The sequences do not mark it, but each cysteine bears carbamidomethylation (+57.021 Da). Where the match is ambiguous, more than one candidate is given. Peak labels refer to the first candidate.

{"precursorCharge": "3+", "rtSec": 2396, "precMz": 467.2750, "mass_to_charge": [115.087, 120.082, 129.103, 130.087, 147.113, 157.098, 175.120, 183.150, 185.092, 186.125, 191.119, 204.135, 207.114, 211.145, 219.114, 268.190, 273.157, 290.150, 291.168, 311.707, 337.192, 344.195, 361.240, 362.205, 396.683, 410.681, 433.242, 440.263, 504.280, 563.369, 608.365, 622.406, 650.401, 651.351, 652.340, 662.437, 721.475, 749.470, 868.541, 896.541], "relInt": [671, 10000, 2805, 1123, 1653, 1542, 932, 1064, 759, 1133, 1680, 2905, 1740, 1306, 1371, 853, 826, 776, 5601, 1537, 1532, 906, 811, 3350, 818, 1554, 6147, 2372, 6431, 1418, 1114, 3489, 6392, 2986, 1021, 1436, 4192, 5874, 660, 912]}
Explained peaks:
- 120.08: imm(F)
- 129.10: y1-H2O
- 130.09: y1-NH3
- 147.11: y1
- 157.10: a2
- 183.15: internal PL-CO
- 185.09: b2
- 186.13: y2-H2O
- 191.12: internal FA-CO
- 204.14: y2
- 211.15: internal PL
- 219.11: internal FA
- 273.16: y3-H2O
- 290.15: internal FAA
- 291.17: y3
- 344.20: y4-H2O
- 362.21: y4
- 433.24: y5
- 440.26: b4
- 504.28: y6
- 563.37: internal PVRPL
- 608.37: y12++
- 622.41: a6
- 650.40: b6
- 651.35: y7
- 662.44: internal PVRPLV
- 721.48: a7
- 749.47: b7
- 868.54: a8
- 896.54: b8
Putative peptide: SPVRPLVFAAASGK (confidence 0.99)
PTMs: none | Theoretical neutral mass: 1398.7983 Da | Precursor error: +3.5 ppm | Share of listed intensity explained: 88% | Bond coverage: 10 of 13 | Protein: Cytoplasmic dynein 2 intermediate chain 2 (DYNC2I2, Q96EX3) | Protein positions: 444-457 | Measured neutral mass: 1398.803 Da | Residues the ladder does not order: S1-P2, V3-R4, P5-L6

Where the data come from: In terms of species, the sample is from Homo sapiens. Method used for fragmentation: HCD.